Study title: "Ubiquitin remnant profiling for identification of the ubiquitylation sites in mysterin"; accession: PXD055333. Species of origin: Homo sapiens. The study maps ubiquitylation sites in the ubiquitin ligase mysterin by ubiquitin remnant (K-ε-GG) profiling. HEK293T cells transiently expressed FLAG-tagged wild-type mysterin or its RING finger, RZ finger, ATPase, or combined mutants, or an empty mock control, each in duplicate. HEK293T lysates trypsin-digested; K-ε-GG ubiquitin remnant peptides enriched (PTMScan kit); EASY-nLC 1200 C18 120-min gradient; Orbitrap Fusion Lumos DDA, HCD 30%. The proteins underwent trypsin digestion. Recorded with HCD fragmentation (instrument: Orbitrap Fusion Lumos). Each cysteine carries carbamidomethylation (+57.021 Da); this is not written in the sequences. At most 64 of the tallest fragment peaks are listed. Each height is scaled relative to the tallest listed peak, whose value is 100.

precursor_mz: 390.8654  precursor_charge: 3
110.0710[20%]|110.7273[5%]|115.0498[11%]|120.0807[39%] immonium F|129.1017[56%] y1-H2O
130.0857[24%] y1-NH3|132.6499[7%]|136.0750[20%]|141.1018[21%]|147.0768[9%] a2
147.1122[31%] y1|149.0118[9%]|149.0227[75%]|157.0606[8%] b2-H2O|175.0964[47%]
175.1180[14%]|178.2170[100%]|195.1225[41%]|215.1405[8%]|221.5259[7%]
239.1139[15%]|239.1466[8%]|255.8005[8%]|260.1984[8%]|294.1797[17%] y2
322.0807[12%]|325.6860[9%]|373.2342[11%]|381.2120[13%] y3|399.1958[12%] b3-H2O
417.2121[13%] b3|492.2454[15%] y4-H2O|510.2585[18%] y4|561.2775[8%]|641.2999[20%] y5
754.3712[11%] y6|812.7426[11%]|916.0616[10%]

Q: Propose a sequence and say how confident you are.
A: SSK[GG]IMESFK (firm)